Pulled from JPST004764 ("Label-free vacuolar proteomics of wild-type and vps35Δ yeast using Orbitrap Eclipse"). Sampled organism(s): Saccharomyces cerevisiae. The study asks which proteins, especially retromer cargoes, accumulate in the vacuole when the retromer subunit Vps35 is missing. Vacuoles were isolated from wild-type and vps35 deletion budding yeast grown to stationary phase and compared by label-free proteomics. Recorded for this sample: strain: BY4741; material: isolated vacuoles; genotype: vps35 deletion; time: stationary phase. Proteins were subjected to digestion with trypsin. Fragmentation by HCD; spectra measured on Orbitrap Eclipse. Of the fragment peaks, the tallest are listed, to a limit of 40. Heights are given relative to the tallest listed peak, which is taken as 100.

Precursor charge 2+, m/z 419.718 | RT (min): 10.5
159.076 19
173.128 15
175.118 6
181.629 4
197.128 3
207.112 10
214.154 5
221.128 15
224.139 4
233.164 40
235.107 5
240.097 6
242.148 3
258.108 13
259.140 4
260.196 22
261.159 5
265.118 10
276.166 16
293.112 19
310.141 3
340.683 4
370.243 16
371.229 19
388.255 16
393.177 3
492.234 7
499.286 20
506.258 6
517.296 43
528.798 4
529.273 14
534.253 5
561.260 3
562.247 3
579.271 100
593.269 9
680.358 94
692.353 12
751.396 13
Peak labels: 680.36 -> y5; 517.30 -> y4; 260.20 -> y2; 499.29 -> y4-H2O; 159.08 -> b2; 293.11 -> internal YE; 371.23 -> y3-NH3; 370.24 -> y3-H2O; 388.26 -> y3; 751.40 -> y6; 258.11 -> internal EQ; 207.11 -> internal AY-CO; 265.12 -> internal YE-CO; 240.10 -> internal EQ-H2O; 534.25 -> internal YEQI; 235.11 -> internal AY; 214.15 -> internal QI-CO; 340.68 -> y5^2+; 242.15 -> internal QI
Candidate peptides:
- SAYEQIK: almost certain, 99%
PTMs: none | Molecular formula: C37H59N9O13 | Calculated monoisotopic mass: 837.4232 Da | Intensity explained: 55% | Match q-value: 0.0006 | Organism: Saccharomyces cerevisiae | Order not fixed by the main ion series: I6-K7